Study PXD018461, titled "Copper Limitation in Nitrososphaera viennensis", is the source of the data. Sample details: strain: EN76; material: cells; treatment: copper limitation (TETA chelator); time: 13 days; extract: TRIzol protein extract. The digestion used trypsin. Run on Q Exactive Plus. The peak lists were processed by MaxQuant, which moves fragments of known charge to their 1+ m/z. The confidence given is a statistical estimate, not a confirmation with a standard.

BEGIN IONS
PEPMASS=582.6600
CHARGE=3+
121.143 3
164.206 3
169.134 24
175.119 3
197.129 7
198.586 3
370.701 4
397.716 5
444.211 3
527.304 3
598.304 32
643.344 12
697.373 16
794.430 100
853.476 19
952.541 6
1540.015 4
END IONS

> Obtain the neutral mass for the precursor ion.
1744.958 Da, which is the difference m/z − 1.00728 multiplied by 3.

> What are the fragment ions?
175.119 is y1 +R, 598.304 is y5, 697.373 is y6 +V, 794.430 is y7 +P, 397.716 is y7²⁺, 444.211 is b5, 643.344 is b7 +KA, 370.701 is b8²⁺ +P, 853.476 is b9 +I, 952.541 is b10 +V, 169.134 is internal VP-CO, 197.129 is internal VP

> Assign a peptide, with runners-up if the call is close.
GSIADKAPIVPVSAQHR
Assignment confidence: 0.99

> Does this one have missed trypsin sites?
1: after K6.

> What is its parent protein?
protein-synthesizing GTPase (eif2g, A0A060HNT1), residues 181 to 197.

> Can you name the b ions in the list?
b5, b7, b8, b9 and b10.